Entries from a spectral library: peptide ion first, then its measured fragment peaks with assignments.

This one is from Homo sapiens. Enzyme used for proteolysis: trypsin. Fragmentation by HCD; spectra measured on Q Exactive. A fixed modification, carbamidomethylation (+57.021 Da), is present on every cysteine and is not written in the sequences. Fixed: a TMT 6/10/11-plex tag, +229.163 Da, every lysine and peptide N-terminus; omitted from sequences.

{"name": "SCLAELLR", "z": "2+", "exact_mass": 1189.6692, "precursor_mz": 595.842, "mz": [175.119,790.396,230.170,1034.551,1033.551,661.353,590.317,903.480,477.233,401.287,1032.549,248.180,376.275,158.092,762.401,271.176,317.202,562.322,481.271,353.695,961.512,489.360,1016.538,120.081,449.237,875.486,601.367,365.239,289.207,515.302,156.113,288.203,473.259,199.181,446.744,874.478,314.171,437.738,339.697,188.159,384.260,587.338,714.448,226.118,345.158,403.229,227.175,344.213,1015.532,482.266,274.122,176.159,343.254,331.180,246.126,1019.531,136.076,530.331,201.087,453.277,175.156,643.363,660.305,633.359,651.401,551.832,459.772,243.134,459.222,474.200,586.834,298.179,296.163,186.153,300.119,790.321,248.069,628.387,281.665,358.068,215.139,173.149,133.043,159.076,616.354,942.539,383.194,301.207,159.091,427.254,568.365,157.108,187.071,857.466,287.007,416.233,285.009,172.060,184.096,433.297], "rel": [999,967,682,598,591,506,347,320,319,299,257,225,214,185,183,180,156,153,141,141,139,123,119,117,114,108,100,99,98,97,95,95,89,84,84,83,79,71,71,69,66,64,63,62,61,59,58,57,57,57,54,51,50,48,48,47,47,47,46,46,45,45,44,43,43,39,38,38,37,36,34,24,24,23,22,22,21,20,20,20,20,19,19,19,19,19,18,18,18,18,17,17,17,16,16,16,16,16,16,16], "assignment": ["y1","b5","tag ion","","","b4","b3","b6","b2","y3","","","","y1-NH3","a5","y2-NH3","b1","a3","","","","","","","a2","a6","y5","","a1","","","y2","","internal LL-CO","","y7","internal LAE","","","","y3-NH3","","y6","","internal CLA","","internal LL","","","","internal CL","","","","internal CL-CO","","","y4","internal AE","","","","","a4","","","","internal EL","b2-H2O","internal CLAE","parent-H2O^2","","internal LAE-H2O","","","","","","","","internal EL-CO","","immonium C(cam)","","","","","","","internal LAEL","","y1-H2O","","","","","","","",""]}
Chance of being right: 99%

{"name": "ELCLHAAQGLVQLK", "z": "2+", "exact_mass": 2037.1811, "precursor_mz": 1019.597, "mz": [632.326,745.411,230.170,882.469,376.275,617.419,359.212,953.507,489.358,1085.684,1156.724,886.588,1881.063,854.474,604.332,1024.545,1293.782,472.296,716.484,605.314,1152.607,1322.710,138.055,717.415,1549.837,1014.646,1566.898,331.218,541.317,1011.089,1209.625,248.180,444.302,1421.776,829.571,477.256,925.507,1010.589,168.065,1294.710,654.402,482.218,188.159,600.389,881.467,661.858,251.149,1289.954,1214.268,932.514,1392.705,989.060,204.087,593.953,358.209,158.136,176.159,441.738,716.425,512.985,334.247,411.178,445.994,423.608,435.128,316.679,219.623,209.103,183.391,175.119,151.734,154.089,157.309,136.832,154.392,143.633], "rel": [999,690,657,655,651,416,414,387,384,366,365,362,305,296,273,248,248,244,243,235,210,197,190,166,147,138,133,130,122,120,120,118,67,63,59,54,51,48,48,47,47,46,46,45,44,44,42,42,42,41,41,39,38,38,33,33,33,31,31,31,30,30,29,29,29,27,24,24,23,23,21,20,20,19,19,17], "assignment": ["b3","b4","tag ion","b5","y1","y3","b1","b6","y2","y8","y9","y6","","a5","a3","b7","y10","b2","y4","b9^2","b8","b10","","a4","b12","y7","y12","a1","","parent-NH3^2","b9","","a2","b11","y5","","a6","parent-H2O^2","","a10","","internal CLHA","","y3-NH3","","b10^2","internal LH","","","","","","","","","","","","","","","internal CLH","","","","","","internal HA","","","","","","","",""]}
Chance of being right: 99%